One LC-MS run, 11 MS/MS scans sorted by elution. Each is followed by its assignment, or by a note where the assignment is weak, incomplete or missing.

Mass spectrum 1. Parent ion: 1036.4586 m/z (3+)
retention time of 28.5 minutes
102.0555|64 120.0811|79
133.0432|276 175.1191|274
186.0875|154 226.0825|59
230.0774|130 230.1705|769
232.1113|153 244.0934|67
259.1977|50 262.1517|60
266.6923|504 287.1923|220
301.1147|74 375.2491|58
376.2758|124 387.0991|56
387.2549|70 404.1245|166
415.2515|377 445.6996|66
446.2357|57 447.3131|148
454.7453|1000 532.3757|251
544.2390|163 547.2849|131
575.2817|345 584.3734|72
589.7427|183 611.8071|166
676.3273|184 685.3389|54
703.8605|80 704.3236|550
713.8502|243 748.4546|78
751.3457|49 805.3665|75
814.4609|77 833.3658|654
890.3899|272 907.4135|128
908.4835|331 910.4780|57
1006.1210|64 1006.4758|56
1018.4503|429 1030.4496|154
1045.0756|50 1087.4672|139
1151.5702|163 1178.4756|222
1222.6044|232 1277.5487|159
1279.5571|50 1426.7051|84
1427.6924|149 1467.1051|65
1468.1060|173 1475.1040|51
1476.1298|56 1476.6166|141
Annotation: 102.0555 imm. E | 120.0811 imm. F | 133.0432 imm. C(cam) | 175.1191 y1 | 186.0875 internal-GQ | 226.0825 internal-NE-H2O | 230.1705 whole tag | 244.0934 internal-NE | 259.1977 a1 | 266.6923 y2^2 | 287.1923 b1 | 301.1147 internal-NEG | 387.2549 a2 | 404.1245 internal-C[+57.0215]NE | 415.2515 b2 | 446.2357 y5-NH3^2 | 454.7453 y5^2 | 532.3757 y2 | 547.2849 a3 | 575.2817 b3 | 611.8071 y9^2 | 676.3273 a4 | 685.3389 y10^2 | 704.3236 b4 | 713.8502 y11^2 | 748.4546 y4 | 805.3665 a5 | 833.3658 b5 | 890.3899 b6 | 908.4835 y5 | 1006.4758 y6-NH3 | 1018.4503 b7 | 1030.4496 parent-NH3^3 | 1151.5702 y8 | 1178.4756 b8 | 1222.6044 y9 | 1277.5487 b9 | 1426.7051 y11
Best candidate: [+229.1629]-GQC[+57.0215]EEGQC[+57.0215]VC[+57.0215]NEGFAGADC[+57.0215]SEK[+229.1629]R with an M+1 precursor (99%)
Modifications: a TMT 6/10/11-plex tag on the N-terminus, carbamidomethylation on C3, carbamidomethylation on C8, carbamidomethylation on C10, carbamidomethylation on C19 and a TMT 6/10/11-plex tag on K22
Theoretical neutral mass: 3105.3414 Da

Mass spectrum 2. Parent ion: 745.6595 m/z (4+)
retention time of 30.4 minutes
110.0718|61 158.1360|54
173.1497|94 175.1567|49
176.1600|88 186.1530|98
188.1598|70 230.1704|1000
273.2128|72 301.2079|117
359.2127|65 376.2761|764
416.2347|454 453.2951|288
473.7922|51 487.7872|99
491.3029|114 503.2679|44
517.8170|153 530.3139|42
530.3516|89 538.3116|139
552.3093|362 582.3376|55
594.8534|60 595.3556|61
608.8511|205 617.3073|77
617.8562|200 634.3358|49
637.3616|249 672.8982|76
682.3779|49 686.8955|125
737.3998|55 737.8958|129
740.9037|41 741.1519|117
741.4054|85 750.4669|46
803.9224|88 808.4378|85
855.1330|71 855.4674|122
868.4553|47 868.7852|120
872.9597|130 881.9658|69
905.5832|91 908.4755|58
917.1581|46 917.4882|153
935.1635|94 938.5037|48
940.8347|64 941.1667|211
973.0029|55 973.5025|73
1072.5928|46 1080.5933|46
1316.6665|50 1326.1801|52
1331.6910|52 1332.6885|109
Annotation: 230.1704 whole tag | 273.2128 a1 | 301.2079 b1 | 376.2761 y1 | 416.2347 b2 | 453.2951 y4^2 | 487.7872 b5^2 | 491.3029 y2 | 503.2679 b3 | 517.8170 y5^2 | 530.3139 internal-GK[+229.1629]D | 552.3093 b6^2 | 582.3376 y6^2 | 608.8511 b7^2 | 617.3073 b4 | 617.8562 y7^2 | 637.3616 b8^2 | 682.3779 y8^2 | 686.8955 b9^2 | 737.3998 y9-H2O^2 | 737.8958 y9-NH3^2 | 740.9037 parent-H2O^4 | 741.1519 parent-NH3^4 | 741.4054 parent-NH3^4 M+1 | 803.9224 y10^2 | 808.4378 b11^2 | 855.1330 y17^3 | 855.4674 y17^3 M+1 | 868.4553 b18^3 | 868.7852 b18^3 M+1 | 872.9597 b12^2 | 881.9658 y12^2 | 905.5832 y4 | 908.4755 b13^2 | 938.5037 y13^2 | 973.0029 b14^2 | 973.5025 b14^2 M+1
Best candidate: [+229.1629]-AN[+0.9840]SNK[+229.1629]ELGVDQEAEEGK[+229.1629]DK[+229.1629] with an M+1 precursor (90%)
Modifications: a TMT 6/10/11-plex tag on the N-terminus, deamidation on N2, a TMT 6/10/11-plex tag on K5, a TMT 6/10/11-plex tag on K17 and a TMT 6/10/11-plex tag on K19
Theoretical neutral mass: 2977.6015 Da

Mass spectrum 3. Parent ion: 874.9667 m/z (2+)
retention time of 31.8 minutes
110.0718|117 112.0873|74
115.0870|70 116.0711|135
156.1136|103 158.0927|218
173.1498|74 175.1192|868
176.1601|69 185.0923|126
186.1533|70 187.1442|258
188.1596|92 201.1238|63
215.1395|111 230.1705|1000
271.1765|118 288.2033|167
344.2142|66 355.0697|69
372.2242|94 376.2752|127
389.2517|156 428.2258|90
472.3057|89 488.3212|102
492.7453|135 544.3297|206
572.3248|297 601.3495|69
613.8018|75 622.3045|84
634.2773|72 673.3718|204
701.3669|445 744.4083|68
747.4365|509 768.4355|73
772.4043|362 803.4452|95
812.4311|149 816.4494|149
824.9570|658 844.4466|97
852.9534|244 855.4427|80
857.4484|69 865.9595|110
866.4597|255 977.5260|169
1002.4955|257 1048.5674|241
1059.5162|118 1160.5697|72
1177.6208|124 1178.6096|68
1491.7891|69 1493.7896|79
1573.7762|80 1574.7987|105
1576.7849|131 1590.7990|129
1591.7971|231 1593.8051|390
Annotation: 112.0873 imm. R-NH3 | 158.0927 y1-NH3 | 175.1192 y1 | 187.1442 internal-TL-CO | 201.1238 internal-TV | 215.1395 internal-TL | 230.1705 whole tag | 271.1765 y2-NH3 | 288.2033 y2 | 344.2142 b1 | 372.2242 y3-NH3 | 389.2517 y3 | 488.3212 y4 | 492.7453 b6-H2O^2 | 544.3297 a2 | 572.3248 b2 | 622.3045 b9-H2O^2 | 673.3718 a3 | 701.3669 b3 | 744.4083 a4 | 747.4365 y7 | 772.4043 b4 | 855.4427 b5-H2O | 865.9595 parent-H2O^2 | 866.4597 parent-NH3^2 | 977.5260 y9 | 1002.4955 b6 | 1048.5674 y10 | 1059.5162 b7 | 1160.5697 b8
Best candidate: [+229.1629]-NK[+100.0160]EATEGTTVTLR (90%)
Modifications: a TMT 6/10/11-plex tag on the N-terminus and succinylation on K2
Theoretical neutral mass: 1747.9155 Da
Precursor error: +1.9 ppm

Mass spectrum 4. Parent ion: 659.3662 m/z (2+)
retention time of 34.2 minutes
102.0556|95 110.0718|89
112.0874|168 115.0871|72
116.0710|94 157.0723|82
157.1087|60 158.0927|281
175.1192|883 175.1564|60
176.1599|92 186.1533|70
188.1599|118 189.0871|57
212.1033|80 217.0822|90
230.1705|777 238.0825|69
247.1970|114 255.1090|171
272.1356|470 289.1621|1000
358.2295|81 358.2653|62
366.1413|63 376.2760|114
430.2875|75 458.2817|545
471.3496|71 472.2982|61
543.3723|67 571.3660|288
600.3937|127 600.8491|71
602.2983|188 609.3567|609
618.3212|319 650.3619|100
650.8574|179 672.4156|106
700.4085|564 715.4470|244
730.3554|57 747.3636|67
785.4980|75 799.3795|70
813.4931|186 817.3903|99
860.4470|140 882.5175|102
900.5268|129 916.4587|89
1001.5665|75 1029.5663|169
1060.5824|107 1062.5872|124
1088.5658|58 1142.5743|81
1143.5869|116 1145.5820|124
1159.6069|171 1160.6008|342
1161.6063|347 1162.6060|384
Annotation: 102.0556 imm. E | 112.0874 imm. R-NH3 | 157.1087 y1-H2O | 158.0927 y1-NH3 | 175.1192 y1 | 189.0871 internal-SE-CO | 217.0822 internal-SE | 230.1705 whole tag | 272.1356 y2-NH3 | 289.1621 y2 | 430.2875 a1 | 458.2817 b1 | 543.3723 a2 | 571.3660 b2 | 618.3212 y5 | 650.3619 parent-H2O^2 | 650.8574 parent-NH3^2 | 672.4156 a3 | 700.4085 b3 | 747.3636 y6 | 785.4980 a4 | 813.4931 b4 | 860.4470 y7 | 882.5175 b5-H2O | 900.5268 b5 | 1001.5665 a6 | 1029.5663 b6
Best candidate: [+229.1629]-K[+100.0160]LELSENR (90%)
Modifications: a TMT 6/10/11-plex tag on the N-terminus and succinylation on K1
Theoretical neutral mass: 1316.7139 Da
Precursor error: +3.0 ppm

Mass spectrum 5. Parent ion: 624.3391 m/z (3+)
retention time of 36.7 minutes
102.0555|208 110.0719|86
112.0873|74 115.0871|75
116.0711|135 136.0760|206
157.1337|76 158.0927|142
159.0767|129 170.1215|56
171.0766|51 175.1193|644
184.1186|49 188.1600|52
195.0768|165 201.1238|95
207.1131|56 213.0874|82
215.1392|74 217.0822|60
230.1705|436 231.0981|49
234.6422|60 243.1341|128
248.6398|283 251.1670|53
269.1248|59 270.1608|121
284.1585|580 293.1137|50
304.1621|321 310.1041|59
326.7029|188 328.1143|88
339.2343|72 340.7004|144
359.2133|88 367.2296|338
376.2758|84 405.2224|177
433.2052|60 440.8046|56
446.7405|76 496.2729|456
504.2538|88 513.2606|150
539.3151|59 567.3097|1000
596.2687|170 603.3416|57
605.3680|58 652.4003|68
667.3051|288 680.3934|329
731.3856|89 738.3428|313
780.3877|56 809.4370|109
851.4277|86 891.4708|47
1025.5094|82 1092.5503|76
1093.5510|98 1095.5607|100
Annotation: 102.0555 imm. E | 110.0719 imm. H | 184.1186 b1^2 | 230.1705 whole tag | 248.6398 b2^2 | 284.1585 b3^2 | 339.2343 a1 | 340.7004 b4^2 | 367.2296 b1 | 376.2758 y1 | 405.2224 b5^2 | 496.2729 b2 | 539.3151 a3 | 567.3097 b3 | 652.4003 a4 | 680.3934 b4 | 809.4370 b5
Best candidate: [+229.1629]-HEALEN[+0.9840]DFAVHK[+229.1629] with an M+2 precursor (65%)

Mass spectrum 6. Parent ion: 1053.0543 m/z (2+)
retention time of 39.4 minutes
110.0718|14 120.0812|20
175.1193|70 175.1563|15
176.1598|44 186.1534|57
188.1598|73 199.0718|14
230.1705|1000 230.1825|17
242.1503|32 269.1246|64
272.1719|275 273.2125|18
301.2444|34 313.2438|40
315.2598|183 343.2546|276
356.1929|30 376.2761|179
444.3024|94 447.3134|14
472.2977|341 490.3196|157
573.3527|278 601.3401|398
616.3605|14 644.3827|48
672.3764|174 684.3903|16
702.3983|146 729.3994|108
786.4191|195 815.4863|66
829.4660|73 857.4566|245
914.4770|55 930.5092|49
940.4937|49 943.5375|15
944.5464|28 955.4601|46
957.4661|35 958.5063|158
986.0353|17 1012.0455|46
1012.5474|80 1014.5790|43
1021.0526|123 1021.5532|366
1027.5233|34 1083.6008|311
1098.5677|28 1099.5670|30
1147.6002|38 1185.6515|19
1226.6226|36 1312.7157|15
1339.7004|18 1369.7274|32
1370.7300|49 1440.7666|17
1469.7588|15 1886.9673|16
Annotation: 230.1705 whole tag | 242.1503 internal-QI | 269.1246 internal-S[-18.0106]AQ | 315.2598 a1 | 343.2546 b1 | 376.2761 y1 | 444.3024 a2 | 472.2977 b2 | 490.3196 y2 | 573.3527 y3-CH4SO | 601.3401 b3 | 644.3827 a4 | 672.3764 b4 | 702.3983 y4-CH4SO | 729.3994 b5 | 786.4191 b6 | 815.4863 y5-CH4SO | 829.4660 a7 | 857.4566 b7 | 930.5092 a8 | 940.4937 b8-H2O | 943.5375 y6-CH4SO | 958.5063 b8 | 1014.5790 y7-CH4SO | 1021.0526 parent-CH4SO^2 | 1027.5233 b9 | 1083.6008 y8-CH4SO | 1098.5677 b10 | 1099.5670 b10 M+1 | 1147.6002 y8 | 1226.6226 b11 | 1312.7157 y11-CH4SO | 1339.7004 b12 | 1369.7274 y12-CH4SO | 1370.7300 y12-CH4SO M+1 | 1440.7666 y13-CH4SO
Best candidate: [+229.1629]-LEEAGGATS[-18.0106]AQIEM[+15.9949]NK[+229.1629] (85%)
Modifications: a TMT 6/10/11-plex tag on the N-terminus, dehydration on S9, oxidation on M14 and a TMT 6/10/11-plex tag on K16
Theoretical neutral mass: 2104.0876 Da
Precursor error: +3.1 ppm

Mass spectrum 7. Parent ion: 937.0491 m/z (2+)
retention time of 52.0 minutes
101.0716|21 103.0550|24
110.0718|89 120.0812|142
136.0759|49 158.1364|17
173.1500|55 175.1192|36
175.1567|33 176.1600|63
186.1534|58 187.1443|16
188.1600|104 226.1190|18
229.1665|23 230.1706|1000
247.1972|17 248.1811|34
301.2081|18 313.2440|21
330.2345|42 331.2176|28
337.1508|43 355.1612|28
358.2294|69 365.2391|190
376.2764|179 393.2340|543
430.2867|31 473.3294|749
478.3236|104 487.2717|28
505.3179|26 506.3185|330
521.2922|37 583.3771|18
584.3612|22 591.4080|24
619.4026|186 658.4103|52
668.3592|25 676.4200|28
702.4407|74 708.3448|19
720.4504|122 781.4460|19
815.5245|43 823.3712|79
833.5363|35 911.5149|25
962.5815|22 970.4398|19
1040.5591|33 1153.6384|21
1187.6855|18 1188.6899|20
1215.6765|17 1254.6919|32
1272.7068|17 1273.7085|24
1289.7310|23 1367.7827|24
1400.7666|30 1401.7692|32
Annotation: 101.0716 imm. Q | 136.0759 imm. Y | 226.1190 internal-QP | 230.1706 whole tag | 365.2391 a1 | 376.2764 y1 | 393.2340 b1 | 473.3294 y2 | 478.3236 a2 | 506.3185 b2 | 583.3771 y3-H2O | 584.3612 y3-NH3 | 591.4080 a3 | 619.4026 b3 | 658.4103 y4 | 702.4407 b4-H2O | 720.4504 b4 | 815.5245 b5-H2O | 833.5363 b5 | 911.5149 y7 | 962.5815 b6 | 1040.5591 y8 | 1153.6384 y9 | 1187.6855 a9 | 1188.6899 a9 M+1 | 1215.6765 b9 | 1254.6919 y10 | 1272.7068 b10 | 1273.7085 b10 M+1 | 1367.7827 y11 | 1400.7666 b11 | 1401.7692 b11 M+1
Best candidate: [+229.1629]-YILTIEN[-17.0265]GVGQPK[+229.1629] (70%)

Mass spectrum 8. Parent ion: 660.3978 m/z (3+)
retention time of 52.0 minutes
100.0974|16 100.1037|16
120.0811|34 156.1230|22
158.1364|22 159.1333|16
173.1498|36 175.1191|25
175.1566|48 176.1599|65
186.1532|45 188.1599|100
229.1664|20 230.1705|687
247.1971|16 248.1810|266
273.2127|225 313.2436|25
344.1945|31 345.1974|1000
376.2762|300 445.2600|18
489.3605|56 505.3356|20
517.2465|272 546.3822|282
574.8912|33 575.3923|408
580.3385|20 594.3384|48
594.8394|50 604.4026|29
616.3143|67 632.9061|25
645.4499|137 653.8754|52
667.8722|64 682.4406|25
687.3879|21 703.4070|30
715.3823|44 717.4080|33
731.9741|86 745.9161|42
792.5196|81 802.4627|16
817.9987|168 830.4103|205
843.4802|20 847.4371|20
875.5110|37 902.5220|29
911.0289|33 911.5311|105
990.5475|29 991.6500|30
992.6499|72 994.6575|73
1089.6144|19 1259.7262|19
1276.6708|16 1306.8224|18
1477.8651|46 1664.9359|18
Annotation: 120.0811 imm. F | 230.1705 whole tag | 345.1974 b1 | 376.2762 y1 | 489.3605 y2 | 505.3356 internal-K[+229.1629]F | 517.2465 b3 | 546.3822 y3 | 575.3923 y6^2 | 594.3384 b7^2 | 594.8394 b7^2 M+1 | 604.4026 internal-K[+229.1629]FV | 616.3143 b4 | 632.9061 y7^2 | 645.4499 y4 | 667.8722 b8^2 | 682.4406 y8^2 | 687.3879 a5 | 715.3823 b5 | 717.4080 b9^2 | 731.9741 y9^2 | 745.9161 b10^2 | 792.5196 y5 | 802.4627 b11^2 | 817.9987 y11^2 | 830.4103 b6
Best candidate: [+229.1629]-N[+0.9840]GDVVDK[+229.1629]FVGIK[+229.1629] (99%)
Modifications: a TMT 6/10/11-plex tag on the N-terminus, deamidation on N1, a TMT 6/10/11-plex tag on K7 and a TMT 6/10/11-plex tag on K12
Theoretical neutral mass: 1978.1708 Da
Precursor error: +0.4 ppm

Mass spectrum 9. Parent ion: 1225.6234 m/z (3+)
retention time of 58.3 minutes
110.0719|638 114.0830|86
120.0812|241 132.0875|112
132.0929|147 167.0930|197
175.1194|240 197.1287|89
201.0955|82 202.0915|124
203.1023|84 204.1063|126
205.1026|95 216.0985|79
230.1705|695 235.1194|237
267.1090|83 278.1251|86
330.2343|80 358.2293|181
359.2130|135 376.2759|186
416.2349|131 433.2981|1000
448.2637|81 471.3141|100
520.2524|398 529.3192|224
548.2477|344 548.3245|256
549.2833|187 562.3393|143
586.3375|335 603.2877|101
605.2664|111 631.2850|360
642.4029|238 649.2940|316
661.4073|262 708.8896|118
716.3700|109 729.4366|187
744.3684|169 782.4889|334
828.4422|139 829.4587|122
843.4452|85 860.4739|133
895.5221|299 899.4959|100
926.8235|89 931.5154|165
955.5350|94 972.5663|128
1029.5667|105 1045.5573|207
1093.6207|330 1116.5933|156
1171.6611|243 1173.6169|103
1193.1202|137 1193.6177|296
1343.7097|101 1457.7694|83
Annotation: 110.0719 imm. H | 230.1705 whole tag | 330.2343 a1 | 358.2293 b1 | 376.2759 y1 | 433.2981 y2 | 562.3393 y3 | 586.3375 b3 | 828.4422 y5 | 843.4452 b5 | 1343.7097 b7-NH3
Best candidate: [+229.1629]-QVEQEK[+229.1629]C[+57.0215]ELQ[+0.9840]AALEEAEASLEHEEGK[+229.1629] with an M+2 precursor (55%); [+229.1629]-QVEQEK[+229.1629]C[+57.0215]ELQAALEEAEASLEHEEGK[+229.1629] with an M+3 precursor (15%); [+229.1629]-QVEQEK[+229.1629]C[+57.0215]EIQAALEEAEASLEHEEGK[+229.1629] with an M+3 precursor (15%)

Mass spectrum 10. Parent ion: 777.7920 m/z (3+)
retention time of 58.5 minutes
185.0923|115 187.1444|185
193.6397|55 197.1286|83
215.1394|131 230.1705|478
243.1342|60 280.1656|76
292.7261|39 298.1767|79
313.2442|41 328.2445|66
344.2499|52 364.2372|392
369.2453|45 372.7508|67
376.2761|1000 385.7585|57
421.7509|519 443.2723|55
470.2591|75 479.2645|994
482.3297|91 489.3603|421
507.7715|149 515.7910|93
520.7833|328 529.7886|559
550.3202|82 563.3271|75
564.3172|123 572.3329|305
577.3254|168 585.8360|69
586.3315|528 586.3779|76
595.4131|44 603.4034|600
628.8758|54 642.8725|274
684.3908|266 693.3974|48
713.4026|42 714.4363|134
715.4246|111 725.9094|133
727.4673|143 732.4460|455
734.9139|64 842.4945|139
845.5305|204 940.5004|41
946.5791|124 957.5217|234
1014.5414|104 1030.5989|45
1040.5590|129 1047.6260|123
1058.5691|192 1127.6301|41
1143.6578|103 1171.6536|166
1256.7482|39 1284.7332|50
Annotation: 187.1444 internal-TI-CO | 193.6397 b1^2 | 197.1286 internal-TI-H2O | 215.1394 internal-TI | 230.1705 whole tag | 243.1342 internal-LE | 364.2372 b4^2 | 376.2761 y1 | 421.7509 b5^2 | 470.2591 b6-H2O^2 | 479.2645 b6^2 | 482.3297 b2-NH3 | 489.3603 y2 | 520.7833 b7-H2O^2 | 529.7886 b7^2 | 577.3254 b8-H2O^2 | 586.3315 b8^2 | 586.3779 y3-NH3 | 595.4131 b3-NH3 | 603.4034 y3 | 642.8725 b9^2 | 684.3908 b10-H2O^2 | 693.3974 b10^2 | 714.4363 y4-H2O | 715.4246 y4-NH3 | 727.4673 b4 | 732.4460 y4 | 734.9139 b11-H2O^2 | 842.4945 b5 | 845.5305 y5 | 940.5004 b6-NH3 | 946.5791 y6 | 957.5217 b6 | 1030.5989 y7-NH3 | 1040.5590 b7-H2O | 1047.6260 y7 | 1058.5691 b7 | 1143.6578 a8 | 1171.6536 b8 | 1256.7482 a9 | 1284.7332 b9
Best candidate: [+229.1629]-RILDDDTIITTLENLK[+229.1629] (99%)
Modifications: a TMT 6/10/11-plex tag on the N-terminus and a TMT 6/10/11-plex tag on K16
Theoretical neutral mass: 2330.3463 Da
Precursor error: +3.4 ppm

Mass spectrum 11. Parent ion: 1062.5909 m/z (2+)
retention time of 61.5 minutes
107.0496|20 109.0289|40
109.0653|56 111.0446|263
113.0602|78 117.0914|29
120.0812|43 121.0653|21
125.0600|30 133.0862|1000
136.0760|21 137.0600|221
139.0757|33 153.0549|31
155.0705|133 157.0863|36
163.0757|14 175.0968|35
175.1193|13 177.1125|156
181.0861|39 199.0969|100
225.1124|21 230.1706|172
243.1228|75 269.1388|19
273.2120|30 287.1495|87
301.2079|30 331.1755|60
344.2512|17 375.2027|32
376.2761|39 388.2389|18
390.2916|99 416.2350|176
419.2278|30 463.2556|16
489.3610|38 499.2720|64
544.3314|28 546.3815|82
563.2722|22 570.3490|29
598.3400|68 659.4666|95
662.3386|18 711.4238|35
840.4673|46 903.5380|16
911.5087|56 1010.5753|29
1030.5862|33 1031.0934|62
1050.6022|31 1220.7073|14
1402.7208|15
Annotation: nothing assigned
Best candidate: none found

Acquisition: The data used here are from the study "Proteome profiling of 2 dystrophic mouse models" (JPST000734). Taxonomy: Mus musculus. Conditions of this sample: strain: C57BL/6 background; material: tibialis anterior muscle; health: mixed: healthy and Duchenne muscular dystrophy models; multiplexed genotypes: wild type, mdx, mdx52 (3 mice each); fraction: IEF fraction 32. Digest: trypsin. Run on Q Exactive, fragmented with HCD.